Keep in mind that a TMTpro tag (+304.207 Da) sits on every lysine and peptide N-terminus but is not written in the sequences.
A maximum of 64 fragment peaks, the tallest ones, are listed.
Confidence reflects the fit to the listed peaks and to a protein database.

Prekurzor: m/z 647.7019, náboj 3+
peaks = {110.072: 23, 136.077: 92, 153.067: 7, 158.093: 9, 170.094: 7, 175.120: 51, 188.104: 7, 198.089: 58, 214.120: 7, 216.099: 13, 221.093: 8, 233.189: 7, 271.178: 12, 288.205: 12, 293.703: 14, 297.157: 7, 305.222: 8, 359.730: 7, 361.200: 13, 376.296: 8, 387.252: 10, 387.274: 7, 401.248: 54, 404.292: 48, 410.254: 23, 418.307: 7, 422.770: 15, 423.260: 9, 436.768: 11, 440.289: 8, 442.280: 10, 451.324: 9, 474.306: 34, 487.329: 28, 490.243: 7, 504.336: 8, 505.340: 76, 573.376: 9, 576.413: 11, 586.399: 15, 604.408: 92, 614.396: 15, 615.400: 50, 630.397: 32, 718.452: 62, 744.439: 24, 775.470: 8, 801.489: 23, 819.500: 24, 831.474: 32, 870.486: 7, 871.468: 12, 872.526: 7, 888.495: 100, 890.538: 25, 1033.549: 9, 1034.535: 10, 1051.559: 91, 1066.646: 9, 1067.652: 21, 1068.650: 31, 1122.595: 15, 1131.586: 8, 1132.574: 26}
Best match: VTVNTAYGSNGVSVLR
Estimated probability: 99%
Modifications: only the fixed ones; Elemental formula: C78[13C]7H142N22[15N]2O27; Calculated mass: 1940.0652 Da; Explained intensity: 60%; Bonds covered: 13 of 15; Precursor neutral mass: 1940.084 Da
Fragment ions: 175.120 y1, 288.205 y2, 387.274 y3, 474.306 y4, 573.376 y5, 630.397 y6, 744.439 y7, 831.474 y8, 888.495 y9, 1051.559 y10, 1122.595 y11, 604.408 b3, 718.452 b4, 819.500 b5, 890.538 b6, 158.093 y1-NH3, 271.178 y2-NH3, 870.486 y9-H2O, 871.468 y9-NH3, 1033.549 y10-H2O, 1034.535 y10-NH3, 801.489 b5-H2O, 872.526 b6-H2O, 576.413 a3, 188.104 internal NT-CO, 198.089 internal NT-H2O, 214.120 internal VN, 216.099 internal NT, 221.093 internal YG, 136.077 Imm-Y

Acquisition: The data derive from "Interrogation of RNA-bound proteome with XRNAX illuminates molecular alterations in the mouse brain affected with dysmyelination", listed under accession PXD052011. Species of origin: Mus musculus. The sample: material: whole brain. Enzyme: trypsin. How were the spectra acquired? On Q Exactive HF-X, using HCD.